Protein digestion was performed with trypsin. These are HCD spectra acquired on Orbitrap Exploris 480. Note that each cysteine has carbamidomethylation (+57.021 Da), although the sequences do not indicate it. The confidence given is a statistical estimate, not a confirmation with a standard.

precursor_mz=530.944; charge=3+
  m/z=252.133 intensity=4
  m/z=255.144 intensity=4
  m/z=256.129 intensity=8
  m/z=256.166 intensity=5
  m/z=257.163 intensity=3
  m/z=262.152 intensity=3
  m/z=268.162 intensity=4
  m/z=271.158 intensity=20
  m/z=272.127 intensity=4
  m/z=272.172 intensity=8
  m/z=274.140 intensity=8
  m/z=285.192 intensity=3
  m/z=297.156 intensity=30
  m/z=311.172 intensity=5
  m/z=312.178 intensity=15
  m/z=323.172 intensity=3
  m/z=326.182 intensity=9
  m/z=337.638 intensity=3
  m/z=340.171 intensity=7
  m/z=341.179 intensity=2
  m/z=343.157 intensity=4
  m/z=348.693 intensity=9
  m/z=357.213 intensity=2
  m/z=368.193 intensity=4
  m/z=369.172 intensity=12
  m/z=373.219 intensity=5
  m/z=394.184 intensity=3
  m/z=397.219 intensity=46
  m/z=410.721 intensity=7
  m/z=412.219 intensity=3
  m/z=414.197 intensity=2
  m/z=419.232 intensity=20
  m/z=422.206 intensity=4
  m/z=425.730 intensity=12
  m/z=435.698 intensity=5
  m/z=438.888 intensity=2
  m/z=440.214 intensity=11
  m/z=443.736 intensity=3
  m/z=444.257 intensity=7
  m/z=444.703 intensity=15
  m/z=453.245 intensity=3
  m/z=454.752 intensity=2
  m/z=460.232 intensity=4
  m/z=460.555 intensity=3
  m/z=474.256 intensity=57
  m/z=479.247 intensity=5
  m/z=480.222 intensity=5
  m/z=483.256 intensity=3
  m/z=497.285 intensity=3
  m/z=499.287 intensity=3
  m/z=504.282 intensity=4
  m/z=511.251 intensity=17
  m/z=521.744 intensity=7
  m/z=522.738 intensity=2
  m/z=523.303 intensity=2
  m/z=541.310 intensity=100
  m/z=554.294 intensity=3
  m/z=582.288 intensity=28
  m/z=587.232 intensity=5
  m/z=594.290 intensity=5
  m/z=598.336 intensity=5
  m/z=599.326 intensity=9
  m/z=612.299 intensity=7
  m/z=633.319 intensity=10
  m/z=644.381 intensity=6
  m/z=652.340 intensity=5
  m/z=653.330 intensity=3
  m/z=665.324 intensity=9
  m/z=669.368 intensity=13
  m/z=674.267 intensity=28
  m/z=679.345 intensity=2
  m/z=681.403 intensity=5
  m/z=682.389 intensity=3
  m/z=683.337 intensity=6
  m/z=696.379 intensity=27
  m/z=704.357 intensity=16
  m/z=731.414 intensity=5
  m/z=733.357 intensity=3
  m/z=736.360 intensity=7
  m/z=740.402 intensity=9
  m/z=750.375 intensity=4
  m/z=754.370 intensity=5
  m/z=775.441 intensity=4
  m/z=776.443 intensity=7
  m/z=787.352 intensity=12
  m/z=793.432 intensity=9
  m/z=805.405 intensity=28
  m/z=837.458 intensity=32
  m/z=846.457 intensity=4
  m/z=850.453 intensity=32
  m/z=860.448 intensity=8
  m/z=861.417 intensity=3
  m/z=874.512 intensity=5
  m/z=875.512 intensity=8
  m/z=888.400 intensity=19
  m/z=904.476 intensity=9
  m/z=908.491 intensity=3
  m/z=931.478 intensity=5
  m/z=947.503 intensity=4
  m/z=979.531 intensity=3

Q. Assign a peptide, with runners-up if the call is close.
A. TAPAAEAAAPAQPATPR (prob. 99%)

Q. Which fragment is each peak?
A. {"b3-H2O": 252.133, "y2-NH3": 255.144, "y5-H2O 2+": 262.152, "y5 2+": 271.158, "y2": 272.172, "internal-PAQ": 297.156, "internal-APAA": 311.172, "b4-H2O": 323.172, "y6-H2O 2+": 326.182, "b4": 341.179, "internal-APAQ": 368.193, "y3": 373.219, "y8-NH3 2+": 410.721, "b5": 412.219, "y8 2+": 419.232, "internal-PAAEA": 440.214, "y4": 444.257, "y9 2+": 454.752, "internal-PAAEAA": 511.251, "y5-H2O": 523.303, "y5": 541.310, "b7-H2O": 594.290, "b7": 612.299, "y6-NH3": 652.340, "b8-H2O": 665.324, "y6": 669.368, "b8": 683.337, "b9-H2O": 736.360, "y7": 740.402, "b9": 754.370, "y8": 837.458, "y9": 908.491, "y10": 979.531}

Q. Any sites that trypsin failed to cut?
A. No missed cleavages.